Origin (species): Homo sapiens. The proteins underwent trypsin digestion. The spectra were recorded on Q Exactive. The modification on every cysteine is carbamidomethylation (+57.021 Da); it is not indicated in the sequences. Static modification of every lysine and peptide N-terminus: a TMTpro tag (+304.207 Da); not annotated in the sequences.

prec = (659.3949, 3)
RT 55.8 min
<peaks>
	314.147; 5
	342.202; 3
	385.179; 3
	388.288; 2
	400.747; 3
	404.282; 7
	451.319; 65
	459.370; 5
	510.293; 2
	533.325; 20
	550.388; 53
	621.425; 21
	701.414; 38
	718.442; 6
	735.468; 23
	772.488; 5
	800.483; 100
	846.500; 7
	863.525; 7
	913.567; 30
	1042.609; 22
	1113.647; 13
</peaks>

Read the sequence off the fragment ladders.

The uncharged mass of the precursor at m/z 659.3949 (3+) is 1975.163 Da.

Start at 19.018 (water plus a proton) and follow the y series from the C-terminus:
y1 451.319: +432.301 = K(+304.21)
y2 550.388: +99.069 = V
y3 621.425: +71.037 = A
y4 735.468: +114.043 = N
y5 863.525: +128.057 = Q
MH+ - last y ion: 1112.65 = a gap of unknown composition

Series: b; read from: N-terminus; start: a proton (1.007):
b1 404.282: +403.275 = V with the terminal +304.21
b2 533.325: +129.043 = E
b4 701.414: +168.089 = a gap consistent with A + P
b5 800.483: +99.069 = V
b6 913.567: +113.084 = L/I
b7 1042.609: +129.042 = E
b8 1113.647: +71.038 = A

These singly charged ions give only part of the sequence: VE[168.089]VLEAQNAVK. I and L are not distinguished.

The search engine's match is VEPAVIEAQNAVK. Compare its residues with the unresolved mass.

Gap 168.089 -> PA (168.090)
Total: 1975.160 Da calculated, 1975.163 Da from the precursor.

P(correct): 0.99
Peaks accounted for:
314.147 int(AQN)
342.202 int(VIE)
404.282 b1
451.319 y1
510.293 int(PAVIE)
533.325 b2
550.388 y2
621.425 y3
701.414 b4
718.442 y4-NH3
735.468 y4
772.488 a5
800.483 b5
846.500 y5-NH3
863.525 y5
913.567 b6
1042.609 b7
1113.647 b8